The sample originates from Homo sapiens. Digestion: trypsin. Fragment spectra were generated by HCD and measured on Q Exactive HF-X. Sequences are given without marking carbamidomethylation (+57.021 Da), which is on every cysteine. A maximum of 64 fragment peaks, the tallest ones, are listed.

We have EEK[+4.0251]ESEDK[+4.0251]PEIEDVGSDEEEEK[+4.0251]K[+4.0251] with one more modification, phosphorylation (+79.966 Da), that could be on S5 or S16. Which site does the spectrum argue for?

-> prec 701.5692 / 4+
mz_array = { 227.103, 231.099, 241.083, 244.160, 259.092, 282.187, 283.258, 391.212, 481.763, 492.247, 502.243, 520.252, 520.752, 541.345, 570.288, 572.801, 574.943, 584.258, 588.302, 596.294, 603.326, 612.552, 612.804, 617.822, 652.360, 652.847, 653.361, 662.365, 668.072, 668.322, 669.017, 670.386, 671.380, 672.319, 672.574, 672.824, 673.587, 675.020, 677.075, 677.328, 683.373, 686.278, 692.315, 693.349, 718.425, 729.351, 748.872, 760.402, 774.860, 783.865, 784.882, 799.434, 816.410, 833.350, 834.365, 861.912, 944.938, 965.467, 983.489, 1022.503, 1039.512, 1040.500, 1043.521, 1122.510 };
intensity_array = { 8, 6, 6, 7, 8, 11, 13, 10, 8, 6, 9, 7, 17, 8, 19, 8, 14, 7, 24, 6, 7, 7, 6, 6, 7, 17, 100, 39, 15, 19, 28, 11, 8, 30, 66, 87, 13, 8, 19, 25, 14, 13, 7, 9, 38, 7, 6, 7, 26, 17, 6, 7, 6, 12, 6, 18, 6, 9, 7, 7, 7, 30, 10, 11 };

The modification is placed on S16, which gives EEK[+4.0251]ESEDK[+4.0251]PEIEDVGS[+79.9663]DEEEEK[+4.0251]K[+4.0251]. Supporting ion data: b15³⁺ at 574.943 and b13²⁺ at 783.865. Fit: S16, not S5.

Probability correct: 99%
Fragment matches:
- 653.361: y5-NH3
- 1040.500: y9-H3PO4
- 774.860: b13-H2O²⁺
- 677.328: p-H3PO4⁴⁺ isotope
- 677.075: p-H3PO4⁴⁺
- 570.288: y10-H3PO4²⁺
- 861.912: b15²⁺
- 520.752: y9-H3PO4²⁺
- 783.865: b13²⁺
- 574.943: b15³⁺
- 283.258: y2
- 833.350: b7-H2O
- 670.386: y5
- 391.212: b3
- 502.243: b4-H2O
- 965.467: b8-H2O
- 259.092: b2
- 541.345: y4
- 584.258: internal PEIED
- 692.315: y12-H3PO4²⁺
- 520.252: b4
- 983.489: b8
- 799.434: y6
- 231.099: a2
- 241.083: b2-H2O
- 748.872: y13-H3PO4²⁺
- 596.294: b10-H2O²⁺
- 492.247: b8²⁺